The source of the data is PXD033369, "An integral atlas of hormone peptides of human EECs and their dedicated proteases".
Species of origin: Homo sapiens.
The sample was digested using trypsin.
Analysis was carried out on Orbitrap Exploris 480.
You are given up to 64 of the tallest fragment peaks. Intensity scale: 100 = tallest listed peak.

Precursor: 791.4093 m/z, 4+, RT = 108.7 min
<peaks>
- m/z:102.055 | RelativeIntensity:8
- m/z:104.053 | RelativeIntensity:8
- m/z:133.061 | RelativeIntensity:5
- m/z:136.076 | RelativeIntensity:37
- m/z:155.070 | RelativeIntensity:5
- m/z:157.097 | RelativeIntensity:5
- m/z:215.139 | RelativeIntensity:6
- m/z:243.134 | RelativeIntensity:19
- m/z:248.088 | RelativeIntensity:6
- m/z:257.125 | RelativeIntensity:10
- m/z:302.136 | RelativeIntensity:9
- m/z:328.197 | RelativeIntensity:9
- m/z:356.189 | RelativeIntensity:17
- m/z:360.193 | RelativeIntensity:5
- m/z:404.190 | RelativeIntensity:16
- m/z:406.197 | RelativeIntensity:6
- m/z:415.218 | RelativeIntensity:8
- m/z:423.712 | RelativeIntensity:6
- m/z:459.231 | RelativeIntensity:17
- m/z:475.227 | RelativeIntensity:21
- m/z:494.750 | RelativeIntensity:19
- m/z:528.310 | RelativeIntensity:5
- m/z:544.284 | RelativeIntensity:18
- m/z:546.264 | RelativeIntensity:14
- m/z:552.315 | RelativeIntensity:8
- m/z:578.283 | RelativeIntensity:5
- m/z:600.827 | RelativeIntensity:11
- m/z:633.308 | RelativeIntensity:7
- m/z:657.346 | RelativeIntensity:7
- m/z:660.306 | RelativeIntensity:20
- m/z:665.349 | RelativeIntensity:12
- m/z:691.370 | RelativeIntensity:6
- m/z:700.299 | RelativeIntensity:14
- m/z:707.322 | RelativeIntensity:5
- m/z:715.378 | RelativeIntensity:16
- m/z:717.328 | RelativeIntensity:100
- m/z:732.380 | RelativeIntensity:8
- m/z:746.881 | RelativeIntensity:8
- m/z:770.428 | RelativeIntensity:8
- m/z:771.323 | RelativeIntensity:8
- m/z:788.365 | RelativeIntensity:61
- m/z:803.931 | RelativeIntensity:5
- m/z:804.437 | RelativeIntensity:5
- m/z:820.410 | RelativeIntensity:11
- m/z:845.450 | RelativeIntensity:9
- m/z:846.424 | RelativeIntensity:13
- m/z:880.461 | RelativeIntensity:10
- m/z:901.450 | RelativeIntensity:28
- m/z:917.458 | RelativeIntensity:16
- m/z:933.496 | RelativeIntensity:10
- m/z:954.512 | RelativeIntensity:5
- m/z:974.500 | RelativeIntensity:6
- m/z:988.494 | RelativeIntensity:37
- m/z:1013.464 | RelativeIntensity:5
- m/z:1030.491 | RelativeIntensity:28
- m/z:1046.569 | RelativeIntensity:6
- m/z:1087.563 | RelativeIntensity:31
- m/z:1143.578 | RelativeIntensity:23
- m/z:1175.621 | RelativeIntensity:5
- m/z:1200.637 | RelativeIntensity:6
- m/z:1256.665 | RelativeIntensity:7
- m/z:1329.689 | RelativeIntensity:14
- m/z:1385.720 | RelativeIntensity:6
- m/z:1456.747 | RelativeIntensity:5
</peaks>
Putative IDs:
- VGAGAPVYMAAVLEYLTAEILELAGNAARDN 0.99
Share of listed intensity explained: 74%; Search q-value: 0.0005; Neutral mass: 3161.608 Da; Order not shown by the fragments: V1-G2, A3-A5, P6-V7, Y15-T17, A18-E19
Matched peaks:
<peaks>
- m/z:102.055 | RelativeIntensity:8 | annotation:imm E
- m/z:104.053 | RelativeIntensity:8 | annotation:imm M
- m/z:133.061 | RelativeIntensity:5 | annotation:y1
- m/z:136.076 | RelativeIntensity:37 | annotation:imm Y
- m/z:155.070 | RelativeIntensity:5 | annotation:?
- m/z:157.097 | RelativeIntensity:5 | annotation:b2
- m/z:215.139 | RelativeIntensity:6 | annotation:int. LT
- m/z:243.134 | RelativeIntensity:19 | annotation:int. LE
- m/z:248.088 | RelativeIntensity:6 | annotation:y2
- m/z:257.125 | RelativeIntensity:10 | annotation:int. NAA
- m/z:302.136 | RelativeIntensity:9 | annotation:int. TAE
- m/z:328.197 | RelativeIntensity:9 | annotation:a5
- m/z:356.189 | RelativeIntensity:17 | annotation:b5
- m/z:360.193 | RelativeIntensity:5 | annotation:int. PVY
- m/z:404.190 | RelativeIntensity:16 | annotation:y3
- m/z:406.197 | RelativeIntensity:6 | annotation:int. LEY
- m/z:415.218 | RelativeIntensity:8 | annotation:int. LTAE
- m/z:423.712 | RelativeIntensity:6 | annotation:?
- m/z:459.231 | RelativeIntensity:17 | annotation:?
- m/z:475.227 | RelativeIntensity:21 | annotation:y4
- m/z:494.750 | RelativeIntensity:19 | annotation:?
- m/z:528.310 | RelativeIntensity:5 | annotation:?
- m/z:544.284 | RelativeIntensity:18 | annotation:?
- m/z:546.264 | RelativeIntensity:14 | annotation:y5
- m/z:552.315 | RelativeIntensity:8 | annotation:b7
- m/z:578.283 | RelativeIntensity:5 | annotation:?
- m/z:600.827 | RelativeIntensity:11 | annotation:?
- m/z:633.308 | RelativeIntensity:7 | annotation:int. PVYMAA
- m/z:657.346 | RelativeIntensity:7 | annotation:?
- m/z:660.306 | RelativeIntensity:20 | annotation:y6
- m/z:665.349 | RelativeIntensity:12 | annotation:?
- m/z:691.370 | RelativeIntensity:6 | annotation:?
- m/z:700.299 | RelativeIntensity:14 | annotation:y7-NH3
- m/z:707.322 | RelativeIntensity:5 | annotation:?
- m/z:715.378 | RelativeIntensity:16 | annotation:b8
- m/z:717.328 | RelativeIntensity:100 | annotation:y7
- m/z:732.380 | RelativeIntensity:8 | annotation:?
- m/z:746.881 | RelativeIntensity:8 | annotation:?
- m/z:770.428 | RelativeIntensity:8 | annotation:?
- m/z:771.323 | RelativeIntensity:8 | annotation:?
- m/z:788.365 | RelativeIntensity:61 | annotation:y8
- m/z:803.931 | RelativeIntensity:5 | annotation:?
- m/z:804.437 | RelativeIntensity:5 | annotation:?
- m/z:820.410 | RelativeIntensity:11 | annotation:?
- m/z:845.450 | RelativeIntensity:9 | annotation:?
- m/z:846.424 | RelativeIntensity:13 | annotation:b9
- m/z:880.461 | RelativeIntensity:10 | annotation:?
- m/z:901.450 | RelativeIntensity:28 | annotation:y9
- m/z:917.458 | RelativeIntensity:16 | annotation:b10
- m/z:933.496 | RelativeIntensity:10 | annotation:?
- m/z:954.512 | RelativeIntensity:5 | annotation:?
- m/z:974.500 | RelativeIntensity:6 | annotation:?
- m/z:988.494 | RelativeIntensity:37 | annotation:b11
- m/z:1013.464 | RelativeIntensity:5 | annotation:y10-NH3
- m/z:1030.491 | RelativeIntensity:28 | annotation:y10
- m/z:1046.569 | RelativeIntensity:6 | annotation:?
- m/z:1087.563 | RelativeIntensity:31 | annotation:b12
- m/z:1143.578 | RelativeIntensity:23 | annotation:y11
- m/z:1175.621 | RelativeIntensity:5 | annotation:?
- m/z:1200.637 | RelativeIntensity:6 | annotation:b13
- m/z:1256.665 | RelativeIntensity:7 | annotation:y12
- m/z:1329.689 | RelativeIntensity:14 | annotation:b14
- m/z:1385.720 | RelativeIntensity:6 | annotation:?
- m/z:1456.747 | RelativeIntensity:5 | annotation:y14
</peaks>